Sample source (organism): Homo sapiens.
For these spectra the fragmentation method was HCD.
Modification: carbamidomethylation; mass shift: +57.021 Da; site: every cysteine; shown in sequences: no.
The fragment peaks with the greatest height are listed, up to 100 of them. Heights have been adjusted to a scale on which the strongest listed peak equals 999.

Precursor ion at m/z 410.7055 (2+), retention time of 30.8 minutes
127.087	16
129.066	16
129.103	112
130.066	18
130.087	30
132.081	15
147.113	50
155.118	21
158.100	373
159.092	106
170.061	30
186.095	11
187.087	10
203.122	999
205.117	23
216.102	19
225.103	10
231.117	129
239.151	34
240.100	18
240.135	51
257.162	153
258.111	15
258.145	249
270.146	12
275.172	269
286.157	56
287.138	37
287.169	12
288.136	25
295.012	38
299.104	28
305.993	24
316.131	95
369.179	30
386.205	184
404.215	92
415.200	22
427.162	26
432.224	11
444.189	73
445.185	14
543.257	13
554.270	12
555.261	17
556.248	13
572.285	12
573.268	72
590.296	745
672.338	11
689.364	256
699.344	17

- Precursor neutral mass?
  819.396 Da, found by subtracting 1.00728 from the m/z and multiplying the difference by 2.

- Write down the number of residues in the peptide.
  6 amino acid residues.

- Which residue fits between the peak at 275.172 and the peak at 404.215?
  It works out to 129.043, which fits glutamate (E) (residue mass 129.043).

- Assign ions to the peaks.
  147.11 (y(1) +K); 275.17 (y(2) +Q); 404.22 (y(3) +E); 590.30 (y(4) +W); 689.36 (y(5) +V); 231.12 (b(2) +MV); 129.10 (y(1)-H2O); 130.09 (y(1)-NH3); 257.16 (y(2)-H2O); 258.15 (y(2)-NH3); 386.21 (y(3)-H2O); 572.29 (y(4)-H2O); 573.27 (y(4)-NH3); 287.14 (y(4)-NH3^2+); 672.34 (y(5)-NH3); 203.12 (a(2)); 240.10 (int EQ-H2O); 258.11 (int EQ); 286.16 (int VW); 288.14 (int WE-CO); 316.13 (int WE); 415.20 (int VWE); 444.19 (int WEQ); 543.26 (int VWEQ); 159.09 (Imm-W)

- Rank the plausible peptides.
  MVWEQK
Match confidence: 99%

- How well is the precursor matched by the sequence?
  Against the calculated m/z of 410.7047, the error is +1.9 ppm.

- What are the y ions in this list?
  y1, y2, y3, y4 and y5.

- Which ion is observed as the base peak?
  The identity of the m/z 203.122 peak is a(2): the first 2 residues (MV), charge 1+, minus CO.

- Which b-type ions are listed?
  b2.